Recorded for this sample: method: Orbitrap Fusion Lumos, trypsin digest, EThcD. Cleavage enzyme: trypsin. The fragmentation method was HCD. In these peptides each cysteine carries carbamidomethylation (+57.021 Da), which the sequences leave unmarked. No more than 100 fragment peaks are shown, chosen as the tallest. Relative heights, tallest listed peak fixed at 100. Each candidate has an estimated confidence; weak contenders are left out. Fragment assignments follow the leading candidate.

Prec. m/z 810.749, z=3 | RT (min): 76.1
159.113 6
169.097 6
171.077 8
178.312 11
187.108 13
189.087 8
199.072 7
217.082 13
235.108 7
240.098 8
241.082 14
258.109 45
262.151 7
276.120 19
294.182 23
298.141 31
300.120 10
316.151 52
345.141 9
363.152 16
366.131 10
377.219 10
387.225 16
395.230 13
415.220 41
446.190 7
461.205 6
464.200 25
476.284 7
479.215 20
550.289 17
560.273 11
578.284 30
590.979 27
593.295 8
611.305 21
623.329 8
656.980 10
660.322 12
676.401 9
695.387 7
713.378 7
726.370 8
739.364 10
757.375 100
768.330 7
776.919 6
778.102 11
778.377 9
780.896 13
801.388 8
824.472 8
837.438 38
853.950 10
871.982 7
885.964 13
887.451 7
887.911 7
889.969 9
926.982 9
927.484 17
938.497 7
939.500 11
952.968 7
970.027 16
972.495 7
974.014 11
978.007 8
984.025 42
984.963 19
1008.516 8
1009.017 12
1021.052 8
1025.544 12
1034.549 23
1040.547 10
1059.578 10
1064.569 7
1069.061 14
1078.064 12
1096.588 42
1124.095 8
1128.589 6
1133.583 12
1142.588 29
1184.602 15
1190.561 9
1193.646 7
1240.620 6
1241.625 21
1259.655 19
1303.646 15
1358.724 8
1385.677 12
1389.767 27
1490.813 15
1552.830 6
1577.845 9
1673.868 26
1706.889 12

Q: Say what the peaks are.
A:
- y7, 757.375
- b3, 316.151
- y2-H2O, 258.109
- b17++, 984.025
- b4, 415.220
- b14++, 837.438
- b3-H2O, 298.141
- b5, 578.284
- b20++, 1142.588
- b14, 1673.868
- y4, 464.200
- internal PPV, 294.182
- b18++, 1034.549
- internal PPVTSE, 611.305
- internal SEVY, 479.215
- y2, 276.120
- a5, 550.289
- y16++ iso1, 927.484
- a4, 387.225
- y3, 363.152
- b11, 1303.646
- b19-H2O++, 1069.061
- b15++, 885.964
- b2, 187.108
- internal SE, 217.082
- b13++, 780.896
- internal PPVT, 395.230
- b19++, 1078.064
- b18-H2O++, 1025.544
- b20-H2O++, 1133.583
- y17++ iso1, 1009.017
- y6, 660.322
- b5-H2O, 560.273
- y7-H2O, 739.364
- y16++, 926.982
- y3-H2O, 345.141
- b10, 1190.561
- y17++, 1008.516
- internal TS, 189.087
- internal PEKEEL, 726.370
- internal TS-H2O, 171.077
- internal SE-H2O, 199.072
- y4-H2O, 446.190
- b2-H2O, 169.097
- a2, 159.113

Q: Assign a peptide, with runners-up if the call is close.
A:
1. VSEVYPEKEELKELPPVTSEQ (99%)

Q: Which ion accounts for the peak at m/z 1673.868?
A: Peak m/z 1673.868 -> b14: the first 14 residues (VSEVYPEKEELKEL), charge 1+.

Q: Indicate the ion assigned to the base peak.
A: The peak at m/z 757.375 belongs to y7, i.e. the last 7 residues (PPVTSEQ), charge 1+.